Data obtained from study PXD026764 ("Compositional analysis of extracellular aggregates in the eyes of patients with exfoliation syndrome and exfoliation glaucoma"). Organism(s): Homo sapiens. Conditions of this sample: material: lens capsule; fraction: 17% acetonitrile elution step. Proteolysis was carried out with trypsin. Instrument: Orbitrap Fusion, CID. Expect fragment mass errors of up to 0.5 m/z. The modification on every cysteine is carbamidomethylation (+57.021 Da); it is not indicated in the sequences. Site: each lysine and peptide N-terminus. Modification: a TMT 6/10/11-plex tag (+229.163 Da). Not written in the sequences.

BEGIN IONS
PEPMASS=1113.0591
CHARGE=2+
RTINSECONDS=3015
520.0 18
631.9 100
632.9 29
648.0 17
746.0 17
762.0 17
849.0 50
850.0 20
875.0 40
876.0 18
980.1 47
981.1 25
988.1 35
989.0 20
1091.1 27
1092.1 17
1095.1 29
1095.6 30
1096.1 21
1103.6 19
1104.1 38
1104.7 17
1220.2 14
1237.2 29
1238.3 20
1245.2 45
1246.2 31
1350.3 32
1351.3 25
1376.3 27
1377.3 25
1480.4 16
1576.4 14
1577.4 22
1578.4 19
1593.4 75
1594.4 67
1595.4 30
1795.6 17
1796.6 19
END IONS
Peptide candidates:
  TVSDNELQEMSNQGSK (very high)
Modifications: only the fixed ones
Calculated monoisotopic mass: 2224.1047 Da
From protein: Clusterin (CLU, P10909)
Location: 25-40
Organism: Homo sapiens
Neutral mass: 2224.104 Da
Peptide ends: one end was not made by the enzyme
Order taken from the database: T1-V2, S3-D4, Q8-E9, G14-K16
Ions assigned: y3 at 520.0 | b4 at 631.9 | b4 isotope at 632.9 | y4 at 648.0 | b5 at 746.0 | y5 at 762.0 | y6 at 849.0 | y6 isotope at 850.0 | b6 at 875.0 | b6 isotope at 876.0 | y7 at 980.1 | y7 isotope at 981.1 | b7 at 988.1 | b7 isotope at 989.0 | y8-18 at 1091.1 | prec-18^2+ at 1104.1 | y9-17 at 1220.2 | y9 at 1237.2 | y9 isotope at 1238.3 | b9 at 1245.2 | b9 isotope at 1246.2 | y10 at 1350.3 | y10 isotope at 1351.3 | b10 at 1376.3 | b10 isotope at 1377.3 | y12-17 at 1576.4 | b12 at 1577.4 | b12 isotope at 1578.4 | y12 at 1593.4 | y12 isotope at 1594.4 | y14 at 1795.6 | y14 isotope at 1796.6